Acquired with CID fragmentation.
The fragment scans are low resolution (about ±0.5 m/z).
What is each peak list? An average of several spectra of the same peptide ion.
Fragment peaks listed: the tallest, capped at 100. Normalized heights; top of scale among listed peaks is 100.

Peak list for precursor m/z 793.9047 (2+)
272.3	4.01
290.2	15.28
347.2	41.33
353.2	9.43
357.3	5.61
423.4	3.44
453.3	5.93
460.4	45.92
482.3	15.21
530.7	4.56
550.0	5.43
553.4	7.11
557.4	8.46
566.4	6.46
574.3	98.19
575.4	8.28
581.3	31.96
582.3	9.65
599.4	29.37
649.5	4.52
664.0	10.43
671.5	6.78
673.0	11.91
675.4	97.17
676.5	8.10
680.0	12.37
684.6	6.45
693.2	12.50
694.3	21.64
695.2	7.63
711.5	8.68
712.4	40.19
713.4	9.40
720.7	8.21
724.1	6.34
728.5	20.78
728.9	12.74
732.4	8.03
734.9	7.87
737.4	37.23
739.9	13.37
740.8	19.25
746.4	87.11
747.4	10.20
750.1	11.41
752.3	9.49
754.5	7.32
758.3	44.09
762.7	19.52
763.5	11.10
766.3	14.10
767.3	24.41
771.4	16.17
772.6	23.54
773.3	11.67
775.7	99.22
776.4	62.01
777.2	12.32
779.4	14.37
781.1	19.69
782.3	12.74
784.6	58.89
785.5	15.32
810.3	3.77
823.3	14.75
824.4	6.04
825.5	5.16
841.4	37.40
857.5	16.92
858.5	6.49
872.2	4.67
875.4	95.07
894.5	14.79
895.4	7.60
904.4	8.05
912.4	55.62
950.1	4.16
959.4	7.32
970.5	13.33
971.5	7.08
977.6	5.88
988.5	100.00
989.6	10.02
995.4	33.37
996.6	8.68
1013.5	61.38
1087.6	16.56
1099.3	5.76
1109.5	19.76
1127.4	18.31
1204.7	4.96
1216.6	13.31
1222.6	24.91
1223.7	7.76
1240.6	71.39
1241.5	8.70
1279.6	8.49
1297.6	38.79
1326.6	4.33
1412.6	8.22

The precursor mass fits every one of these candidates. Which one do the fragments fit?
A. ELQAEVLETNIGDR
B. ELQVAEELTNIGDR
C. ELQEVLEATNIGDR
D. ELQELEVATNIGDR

Pick C, ELQEVLEATNIGDR.

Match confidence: very high, 99%
Annotated peaks: 290.2 y2; 347.2 y3; 353.2 b3-18; 460.4 y4; 482.3 b4-18; 574.3 y5; 575.4 y5 M+1; 581.3 b5-18; 599.4 b5; 673.0 y12^2; 675.4 y6; 676.5 y6 M+1; 694.3 b6-18; 695.2 b6-18 M+1; 712.4 b6; 713.4 b6 M+1; 746.4 y7; 747.4 y7 M+1; 784.6 p-18^2; 841.4 b7; 875.4 y8; 894.5 b8-18; 912.4 b8; 970.5 y9-18; 988.5 y9; 989.6 y9 M+1; 1013.5 b9; 1087.6 y10; 1109.5 b10-18; 1216.6 y11; 1222.6 b11-18; 1240.6 b11; 1241.5 b11 M+1; 1279.6 b12-18; 1297.6 b12; 1326.6 y12-18; 1412.6 b13